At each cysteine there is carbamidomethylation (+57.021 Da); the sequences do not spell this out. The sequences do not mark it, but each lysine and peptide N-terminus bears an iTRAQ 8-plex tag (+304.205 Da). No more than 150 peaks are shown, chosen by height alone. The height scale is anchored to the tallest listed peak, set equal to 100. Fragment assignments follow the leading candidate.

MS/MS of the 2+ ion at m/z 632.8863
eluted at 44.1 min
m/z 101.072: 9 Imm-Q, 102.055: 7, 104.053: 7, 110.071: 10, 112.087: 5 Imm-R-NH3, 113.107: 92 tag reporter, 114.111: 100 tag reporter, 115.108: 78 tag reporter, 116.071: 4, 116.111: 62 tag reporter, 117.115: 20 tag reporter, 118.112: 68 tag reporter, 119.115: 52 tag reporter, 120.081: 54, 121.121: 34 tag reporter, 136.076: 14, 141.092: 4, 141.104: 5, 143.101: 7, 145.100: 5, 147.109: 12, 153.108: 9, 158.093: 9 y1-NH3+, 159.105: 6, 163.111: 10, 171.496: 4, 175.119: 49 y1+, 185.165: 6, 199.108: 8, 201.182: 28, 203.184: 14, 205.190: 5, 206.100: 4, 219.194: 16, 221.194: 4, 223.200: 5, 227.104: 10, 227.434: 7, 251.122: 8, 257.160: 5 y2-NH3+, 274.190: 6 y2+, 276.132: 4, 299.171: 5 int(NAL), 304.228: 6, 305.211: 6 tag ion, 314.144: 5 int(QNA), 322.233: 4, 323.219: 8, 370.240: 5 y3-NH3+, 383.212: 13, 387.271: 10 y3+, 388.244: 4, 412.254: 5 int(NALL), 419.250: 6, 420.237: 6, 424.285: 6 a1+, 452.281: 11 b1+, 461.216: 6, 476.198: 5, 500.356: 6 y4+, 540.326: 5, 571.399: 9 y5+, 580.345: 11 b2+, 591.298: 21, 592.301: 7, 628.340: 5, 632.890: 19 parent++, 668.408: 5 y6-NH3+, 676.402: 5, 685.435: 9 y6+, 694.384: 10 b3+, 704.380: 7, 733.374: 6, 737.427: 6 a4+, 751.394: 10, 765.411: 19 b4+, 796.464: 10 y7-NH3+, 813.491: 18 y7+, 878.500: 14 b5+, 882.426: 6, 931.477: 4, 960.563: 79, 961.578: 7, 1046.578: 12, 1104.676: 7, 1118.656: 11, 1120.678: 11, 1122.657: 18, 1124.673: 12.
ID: FQNALLVR - tentative; alternatively FQNALIVR - tentative
Measured neutral mass: 1263.758 Da

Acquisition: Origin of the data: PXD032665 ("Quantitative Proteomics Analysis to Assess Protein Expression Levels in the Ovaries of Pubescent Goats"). The sample comes from Capra hircus. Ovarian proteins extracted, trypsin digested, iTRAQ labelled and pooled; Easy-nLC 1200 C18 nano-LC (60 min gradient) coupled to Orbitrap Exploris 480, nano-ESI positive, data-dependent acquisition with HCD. Conditions of this sample: strain: Anhui white goat; material: ovary; itraq mix: prepubertal and pubertal ovaries. Protease used: trypsin.